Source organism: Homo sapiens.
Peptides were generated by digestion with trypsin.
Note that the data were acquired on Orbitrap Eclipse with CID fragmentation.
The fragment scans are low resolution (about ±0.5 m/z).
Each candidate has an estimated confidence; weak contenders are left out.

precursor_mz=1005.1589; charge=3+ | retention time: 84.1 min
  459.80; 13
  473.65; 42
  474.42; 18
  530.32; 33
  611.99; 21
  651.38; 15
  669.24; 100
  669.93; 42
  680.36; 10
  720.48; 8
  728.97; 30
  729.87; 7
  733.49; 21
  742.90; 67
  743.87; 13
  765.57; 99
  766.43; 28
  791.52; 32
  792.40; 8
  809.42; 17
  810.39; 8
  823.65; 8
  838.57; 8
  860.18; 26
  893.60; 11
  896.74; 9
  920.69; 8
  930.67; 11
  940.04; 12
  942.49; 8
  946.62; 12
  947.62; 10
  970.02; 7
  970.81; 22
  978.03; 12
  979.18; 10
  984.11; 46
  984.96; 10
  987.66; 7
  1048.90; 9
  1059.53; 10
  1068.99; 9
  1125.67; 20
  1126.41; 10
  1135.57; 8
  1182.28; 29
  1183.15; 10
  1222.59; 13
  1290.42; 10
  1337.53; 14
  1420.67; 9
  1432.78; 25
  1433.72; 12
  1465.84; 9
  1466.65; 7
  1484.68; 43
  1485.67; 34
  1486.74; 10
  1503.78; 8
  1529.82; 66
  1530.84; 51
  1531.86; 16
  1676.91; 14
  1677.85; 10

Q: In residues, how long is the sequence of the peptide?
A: Number of residues: 22.

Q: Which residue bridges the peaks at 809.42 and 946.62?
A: gap=137.20; residue=histidine (H); residue mass=137.06

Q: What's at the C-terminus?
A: R (arginine).

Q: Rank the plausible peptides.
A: [+304.2071]-NTC[+57.0215]EHIYDFPPLSEELISEM[+15.9949]IR (prob. 0.99)

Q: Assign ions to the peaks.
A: y5 at 651.38; y9 at 1135.57; y12 at 1432.78; y13 at 1529.82; y13++ at 765.57; y14 at 1676.91; y16++ at 978.03; b3 at 680.36; b4 at 809.42; b5 at 946.62; b5++ at 473.65; b6 at 1059.53; b6++ at 530.32; b8 at 1337.53; b8++ at 669.24; b9 at 1484.68; b9++ at 742.90; b10++ at 791.52; b13++ at 940.04; b15++ at 1068.99; b16++ at 1125.67; b17++ at 1182.28; b19++ at 1290.42; b21++ at 1420.67; b7++ or y10++ at 611.99; y15++ or b12++ at 896.74; y10 or b7 at 1222.59; b4 13C at 810.39; y12 13C at 1433.72; b9 13C at 1485.67; y13 13C at 1530.84; y14 13C at 1677.85

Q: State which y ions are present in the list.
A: y5, y9, y12, y13, y14 and y16.